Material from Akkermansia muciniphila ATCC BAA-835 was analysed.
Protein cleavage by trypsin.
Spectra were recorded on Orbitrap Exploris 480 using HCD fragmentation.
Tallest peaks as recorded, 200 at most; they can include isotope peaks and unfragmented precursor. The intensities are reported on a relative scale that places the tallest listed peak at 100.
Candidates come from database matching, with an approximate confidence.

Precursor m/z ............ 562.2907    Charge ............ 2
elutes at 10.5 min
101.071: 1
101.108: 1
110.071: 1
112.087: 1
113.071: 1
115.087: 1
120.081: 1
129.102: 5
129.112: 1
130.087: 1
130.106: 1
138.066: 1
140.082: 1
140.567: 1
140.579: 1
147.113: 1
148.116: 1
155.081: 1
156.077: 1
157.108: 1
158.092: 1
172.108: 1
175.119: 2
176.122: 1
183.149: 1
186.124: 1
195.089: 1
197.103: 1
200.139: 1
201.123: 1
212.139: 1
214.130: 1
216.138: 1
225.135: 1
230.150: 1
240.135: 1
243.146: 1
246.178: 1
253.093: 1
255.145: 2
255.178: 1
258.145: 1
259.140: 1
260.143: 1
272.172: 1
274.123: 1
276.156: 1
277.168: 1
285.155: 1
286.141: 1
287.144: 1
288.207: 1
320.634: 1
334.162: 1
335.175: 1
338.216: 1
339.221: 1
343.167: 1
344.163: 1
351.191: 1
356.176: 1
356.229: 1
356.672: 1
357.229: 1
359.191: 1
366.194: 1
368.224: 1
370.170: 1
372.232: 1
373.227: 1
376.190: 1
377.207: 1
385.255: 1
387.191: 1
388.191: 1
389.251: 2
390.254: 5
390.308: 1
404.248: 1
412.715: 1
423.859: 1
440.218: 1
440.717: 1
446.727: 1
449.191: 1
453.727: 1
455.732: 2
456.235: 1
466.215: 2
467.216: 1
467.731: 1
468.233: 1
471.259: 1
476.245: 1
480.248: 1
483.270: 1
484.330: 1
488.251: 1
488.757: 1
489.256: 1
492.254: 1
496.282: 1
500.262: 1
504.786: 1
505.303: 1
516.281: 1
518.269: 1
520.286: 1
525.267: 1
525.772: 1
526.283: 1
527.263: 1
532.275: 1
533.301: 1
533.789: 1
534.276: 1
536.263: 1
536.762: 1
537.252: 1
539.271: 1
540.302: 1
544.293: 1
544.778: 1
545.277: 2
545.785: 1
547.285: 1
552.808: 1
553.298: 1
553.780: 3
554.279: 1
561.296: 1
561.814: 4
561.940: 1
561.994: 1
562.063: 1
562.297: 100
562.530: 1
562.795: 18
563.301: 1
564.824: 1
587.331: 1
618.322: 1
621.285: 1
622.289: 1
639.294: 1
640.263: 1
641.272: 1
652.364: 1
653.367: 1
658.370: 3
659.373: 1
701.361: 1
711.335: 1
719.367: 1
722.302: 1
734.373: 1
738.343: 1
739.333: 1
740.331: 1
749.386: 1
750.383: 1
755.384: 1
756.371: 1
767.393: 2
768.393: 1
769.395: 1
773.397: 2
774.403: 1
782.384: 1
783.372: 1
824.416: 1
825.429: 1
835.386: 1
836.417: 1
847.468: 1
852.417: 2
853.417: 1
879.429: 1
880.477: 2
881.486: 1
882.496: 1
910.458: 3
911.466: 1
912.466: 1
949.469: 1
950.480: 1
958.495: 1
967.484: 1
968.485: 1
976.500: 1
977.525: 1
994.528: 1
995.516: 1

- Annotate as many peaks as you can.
  y1 +R 175.119, y2 +P 272.172, y3 +L 385.255, y4 +V 484.330, y5 +C 587.331, y6 +A 658.370, y7 +D 773.397, y8 +H 910.458, y8^2+ 455.732, y9^2+ +R 533.789, b2 +GR 214.130, b3 +H 351.191, b4 +D 466.215, b5 +A 537.252, b6 +C 640.263, b6^2+ 320.634, b7 +V 739.333, b7^2+ 370.170, b8 +L 852.417, b9 +P 949.469, y1-H2O 157.108, y1-NH3 158.092, y2-NH3 255.145, y7-H2O 755.384, y7-NH3 756.371, y8-H2O^2+ 446.727, y9-NH3^2+ 525.267, b2-NH3 197.103, b3-NH3 334.162, b4-NH3 449.191, b7-NH3 722.302, b8-NH3 835.386, a7 711.335, a8 824.416, parent-NH3^2+ 553.780, parent^2+ 562.297, int. HD 253.093, int. ACV 274.123, Imm-H 110.071, Imm-R-NH3 112.087, y1 iso1 176.122, y8^2+ iso1 456.235, b4 iso1 467.216, y9-NH3^2+ iso1 525.772, parent-NH3^2+ iso1 554.279, parent^2+ iso1 562.795, parent^2+ iso2 563.301, b6 iso1 641.272, y6 iso1 659.373, b7 iso1 740.331, y7 iso1 774.403, b8 iso1 853.417, y8 iso1 911.466, y8 iso2 912.466, b9 iso1 950.480

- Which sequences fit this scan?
  GRHDACVLPR
Probability: 0.90

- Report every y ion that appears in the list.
  y1, y2, y3, y4, y5, y6, y7, y8 and y9.

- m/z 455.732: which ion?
  At m/z 455.732: y8^2+, corresponding to the last 8 residues (HDACVLPR), charge 2+.

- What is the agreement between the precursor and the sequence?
  Compared with the calculated m/z (562.2931), the error amounts to -4.3 ppm.